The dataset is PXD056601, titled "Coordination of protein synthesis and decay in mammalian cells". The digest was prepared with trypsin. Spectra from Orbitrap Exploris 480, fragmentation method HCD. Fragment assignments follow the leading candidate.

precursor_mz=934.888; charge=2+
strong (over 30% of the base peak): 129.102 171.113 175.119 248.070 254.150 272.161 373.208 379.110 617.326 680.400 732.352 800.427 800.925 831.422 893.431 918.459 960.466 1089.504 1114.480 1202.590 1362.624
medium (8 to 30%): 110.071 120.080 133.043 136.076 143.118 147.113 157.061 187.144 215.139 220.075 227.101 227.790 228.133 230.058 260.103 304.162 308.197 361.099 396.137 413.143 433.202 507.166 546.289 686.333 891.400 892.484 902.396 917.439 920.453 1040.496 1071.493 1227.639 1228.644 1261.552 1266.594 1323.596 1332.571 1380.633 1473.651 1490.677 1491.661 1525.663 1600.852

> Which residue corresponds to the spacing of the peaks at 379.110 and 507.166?
With a residue mass of 128.059, glutamine (Q) matches the gap of 128.056.

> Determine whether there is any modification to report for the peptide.
Affirmative: carbamidomethylation on C1 and carbamidomethylation on C5.

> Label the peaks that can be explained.
175.12 → y1+ +R
304.16 → y2+ +E
433.20 → y3+ +E
546.29 → y4+ +L
617.33 → y5+ +A
732.35 → y6+ +D
831.42 → y7+ +V
960.47 → y8+ +E
1089.50 → y9+ +E
1202.59 → y10+ +L
1362.62 → y11+ +C(+57.02)
1490.68 → y12+ +Q
248.07 → b2+ +C(+57.02)S
379.11 → b3+ +M
507.17 → b4+ +Q
1071.49 → y9-H2O+
1473.65 → y12-NH3+
230.06 → b2-H2O+
361.10 → b3-H2O+
133.04 → a1+
220.08 → a2+

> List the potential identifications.
C(+57.02)SMQC(+57.02)LEEVDALEER
Reliability: 0.90

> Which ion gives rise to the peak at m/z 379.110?
The peak at m/z 379.110 is assigned to b3+, which represents the first 3 residues (CSM), charge 1+.

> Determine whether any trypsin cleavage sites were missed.
Zero.

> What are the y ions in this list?
y1, y2, y3, y4, y5, y6, y7, y8, y9, y10, y11 and y12.

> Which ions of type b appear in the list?
b2, b3 and b4.